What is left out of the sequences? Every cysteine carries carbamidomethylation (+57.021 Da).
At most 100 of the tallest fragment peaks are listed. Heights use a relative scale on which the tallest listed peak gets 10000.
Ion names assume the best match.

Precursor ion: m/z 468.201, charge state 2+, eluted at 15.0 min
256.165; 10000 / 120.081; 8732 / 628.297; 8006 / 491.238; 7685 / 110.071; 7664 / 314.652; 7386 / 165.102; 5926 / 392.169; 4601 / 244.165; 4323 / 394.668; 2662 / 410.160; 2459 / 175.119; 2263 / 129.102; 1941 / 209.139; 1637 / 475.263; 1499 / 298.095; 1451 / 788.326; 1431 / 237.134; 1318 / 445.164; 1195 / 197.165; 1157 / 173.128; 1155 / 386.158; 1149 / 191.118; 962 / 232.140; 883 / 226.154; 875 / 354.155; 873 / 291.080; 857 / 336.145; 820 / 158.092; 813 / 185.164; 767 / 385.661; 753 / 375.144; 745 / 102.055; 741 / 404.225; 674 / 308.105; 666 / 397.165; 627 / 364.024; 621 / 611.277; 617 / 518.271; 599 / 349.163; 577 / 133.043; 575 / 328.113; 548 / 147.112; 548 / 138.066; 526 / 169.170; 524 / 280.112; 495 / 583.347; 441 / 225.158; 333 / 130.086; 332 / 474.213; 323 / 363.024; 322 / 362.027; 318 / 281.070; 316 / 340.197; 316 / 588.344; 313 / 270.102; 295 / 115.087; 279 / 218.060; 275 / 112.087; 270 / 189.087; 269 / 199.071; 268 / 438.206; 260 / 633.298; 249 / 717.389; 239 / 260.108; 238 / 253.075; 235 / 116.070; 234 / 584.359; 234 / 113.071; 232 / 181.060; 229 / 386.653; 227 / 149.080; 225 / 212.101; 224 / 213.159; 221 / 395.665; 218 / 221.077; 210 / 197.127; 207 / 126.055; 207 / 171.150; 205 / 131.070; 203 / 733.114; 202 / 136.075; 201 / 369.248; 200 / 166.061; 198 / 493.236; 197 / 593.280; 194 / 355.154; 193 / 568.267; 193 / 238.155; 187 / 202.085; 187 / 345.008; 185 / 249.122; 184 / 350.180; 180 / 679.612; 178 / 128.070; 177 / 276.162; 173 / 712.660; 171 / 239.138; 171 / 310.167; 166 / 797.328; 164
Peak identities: y1 at 175.119, y2 at 232.140, y3 at 392.169, y4 at 491.238, y5 at 628.297, y5²⁺ at 314.652, y6 at 788.326, y6²⁺ at 394.668, b2 at 308.105, b3 at 445.164, y1-NH3 at 158.092, y3-NH3 at 375.144, y4-NH3 at 474.213, y6-NH3²⁺ at 386.158, a2 at 280.112, internal-HV-CO at 209.139, internal-CG at 218.060, internal-HV at 237.134, internal-VC at 260.108, internal-CH-CO at 270.102, internal-CH at 298.095, internal-CHV at 397.165, immonium H at 110.071, immonium R-NH3 at 112.087, immonium F at 120.081, immonium C(cam) at 133.043
Assignment: FCHVCGR
Confidence: confident
Intensity explained: 55%
Residues the ladder does not order: none

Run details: Source organism: Homo sapiens. The sample: run type: fraction series; strain: MHCC97H; material: cells; health: hepatocellular carcinoma; method: Q Exactive, data-dependent LC-MS/MS. Fragmentation: HCD.